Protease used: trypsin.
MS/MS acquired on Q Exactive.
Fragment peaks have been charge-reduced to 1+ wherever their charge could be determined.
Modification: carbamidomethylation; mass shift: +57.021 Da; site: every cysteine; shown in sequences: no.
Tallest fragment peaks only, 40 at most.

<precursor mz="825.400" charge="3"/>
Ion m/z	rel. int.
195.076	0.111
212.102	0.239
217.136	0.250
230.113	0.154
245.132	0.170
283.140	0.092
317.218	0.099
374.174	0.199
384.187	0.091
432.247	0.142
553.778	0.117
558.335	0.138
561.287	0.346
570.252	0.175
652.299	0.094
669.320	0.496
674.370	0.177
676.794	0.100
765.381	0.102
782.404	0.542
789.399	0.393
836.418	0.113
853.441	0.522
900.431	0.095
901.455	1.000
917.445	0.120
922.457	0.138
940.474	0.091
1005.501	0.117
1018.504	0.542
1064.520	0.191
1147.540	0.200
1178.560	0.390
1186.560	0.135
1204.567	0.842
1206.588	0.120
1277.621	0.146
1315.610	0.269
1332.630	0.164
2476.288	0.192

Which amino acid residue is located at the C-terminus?
Lysine, symbol K.

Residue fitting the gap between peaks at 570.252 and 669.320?
They sit 99.068 apart, and that matches valine (V) (residue mass 99.068).

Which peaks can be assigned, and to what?
- y3, 317.218
- y4, 432.247
- y5, 561.287
- y6, 674.370
- y7, 789.399
- y9, 1018.504
- y10, 1147.540
- y11, 1204.567
- y12, 1332.630
- b2, 212.102
- b3, 283.140
- b4, 384.187
- b6, 570.252
- b7, 669.320
- b8, 782.404
- b9, 853.441
- b10, 940.474
- y8-NH3, 900.431
- y11-H2O, 1186.560
- y12-NH3, 1315.610
- b2-NH3, 195.076
- b7-NH3, 652.299
- b8-NH3, 765.381
- b9-NH3, 836.418
- b10-H2O, 922.457
- int(TQ), 230.113

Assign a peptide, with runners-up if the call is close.
NPATGEVLASTTQGETQDIEDAVK (99%)

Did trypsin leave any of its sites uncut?
Count: 0.

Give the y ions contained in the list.
y3, y4, y5, y6, y7, y9, y10, y11 and y12.

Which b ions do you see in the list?
b2, b3, b4, b6, b7, b8, b9 and b10.